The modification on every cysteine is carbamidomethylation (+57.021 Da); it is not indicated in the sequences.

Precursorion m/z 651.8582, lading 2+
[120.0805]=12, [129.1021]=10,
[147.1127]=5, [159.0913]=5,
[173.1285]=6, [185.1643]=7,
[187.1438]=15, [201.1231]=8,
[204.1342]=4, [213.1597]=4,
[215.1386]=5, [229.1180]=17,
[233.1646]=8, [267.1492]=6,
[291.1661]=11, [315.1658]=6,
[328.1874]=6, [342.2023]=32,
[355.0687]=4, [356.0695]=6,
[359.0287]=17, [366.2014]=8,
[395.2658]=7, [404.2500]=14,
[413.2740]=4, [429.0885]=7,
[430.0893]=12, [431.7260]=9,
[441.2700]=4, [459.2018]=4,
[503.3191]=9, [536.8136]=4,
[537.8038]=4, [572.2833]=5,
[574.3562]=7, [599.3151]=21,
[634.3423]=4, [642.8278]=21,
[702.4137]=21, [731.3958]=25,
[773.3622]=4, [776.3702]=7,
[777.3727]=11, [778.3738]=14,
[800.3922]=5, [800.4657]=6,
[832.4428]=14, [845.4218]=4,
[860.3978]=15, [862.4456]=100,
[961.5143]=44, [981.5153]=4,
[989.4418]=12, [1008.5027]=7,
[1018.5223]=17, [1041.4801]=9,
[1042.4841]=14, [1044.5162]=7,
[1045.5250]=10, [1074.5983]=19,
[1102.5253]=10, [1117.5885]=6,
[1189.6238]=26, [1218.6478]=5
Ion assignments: 147.1127 is y1 | 204.1342 is y2 | 291.1661 is y3 | 404.2500 is y4 | 503.3191 is y5 | 574.3562 is y6 | 702.4137 is y7 | 862.4456 is y8 | 431.7260 is y8 2+ | 961.5143 is y9 | 1074.5983 is y10 | 537.8038 is y10 2+ | 1189.6238 is y11 | 229.1180 is b2 | 342.2023 is b3 | 441.2700 is b4 | 800.3922 is b7 | 129.1021 is y1-H2O | 845.4218 is y8-NH3 | 201.1231 is a2 | 413.2740 is a4 | 185.1643 is int(LV-CO) | 213.1597 is int(LV) | 328.1874 is int(DLV) | 459.2018 is int(VCQA)
Candidate: IDLVCQAVLSGK [99%]
Modified residues: only the fixed ones | Chemical formula: C56H99N15O18S | Calculated monoisotopic mass: 1301.7013 Da | Share of listed intensity explained: 50% | Bond coverage: 11 of 11 | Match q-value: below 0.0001 | Species: Homo sapiens | Residues the ladder does not order: none
Likely also present: NSLESYAFNMK, 2+, precursor 652.30. Ions: 315.1658 is b3 | 773.3622 is y6 | 860.3978 is y7 | 989.4418 is y8 | 1102.5253 is y9

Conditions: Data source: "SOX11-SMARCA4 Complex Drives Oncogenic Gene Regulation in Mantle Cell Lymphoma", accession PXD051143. Species: Homo sapiens. Recorded for this sample: strain: JVM2; material: nuclear protein extract; genotype: BioID2 only (control); treatment: doxycycline 0.1 ug/mL and biotin 50 uM; time: 24 h; extract: streptavidin pull-down of biotinylated proteins. The proteins underwent trypsin digestion. MS/MS on Orbitrap Fusion Lumos, fragmentation by HCD.